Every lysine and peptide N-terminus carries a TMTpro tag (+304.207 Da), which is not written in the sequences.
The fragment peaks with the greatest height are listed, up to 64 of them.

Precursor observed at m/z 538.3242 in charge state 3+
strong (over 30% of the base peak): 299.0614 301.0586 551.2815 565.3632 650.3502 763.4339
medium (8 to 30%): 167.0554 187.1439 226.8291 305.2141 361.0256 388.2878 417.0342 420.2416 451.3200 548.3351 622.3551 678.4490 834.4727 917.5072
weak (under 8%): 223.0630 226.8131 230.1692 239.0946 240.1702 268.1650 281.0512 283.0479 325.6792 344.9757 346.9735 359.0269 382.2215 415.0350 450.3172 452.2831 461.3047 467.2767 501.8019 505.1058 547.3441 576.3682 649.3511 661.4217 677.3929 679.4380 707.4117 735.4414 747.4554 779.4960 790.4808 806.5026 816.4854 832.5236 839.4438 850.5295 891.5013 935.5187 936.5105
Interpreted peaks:
451.3200: y1 +K
565.3632: y2 +N
678.4490: y3 +L
779.4960: y4 +T
850.5295: y5 +A
420.2416: b1 +D
551.2815: b2 +M
650.3502: b3 +V
763.4339: b4 +L
834.4727: b5 +A
935.5187: b6 +T
548.3351: y2-NH3
661.4217: y3-NH3
832.5236: y5-H2O
917.5072: b6-H2O
622.3551: a3
735.4414: a4
305.2141: cleaved tag
Suggested sequence: DMVLATLNK, probability 99%
Modifications: only the fixed ones; Formula: C59[13C]14H127N13[15N]4O20S; Calculated mass: 1611.9515 Da; Matched intensity: 59%; Cleavages seen: 8 of 8; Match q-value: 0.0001; Order taken from the database: none

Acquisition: Cleaved with trypsin. Spectra from Orbitrap Fusion Lumos.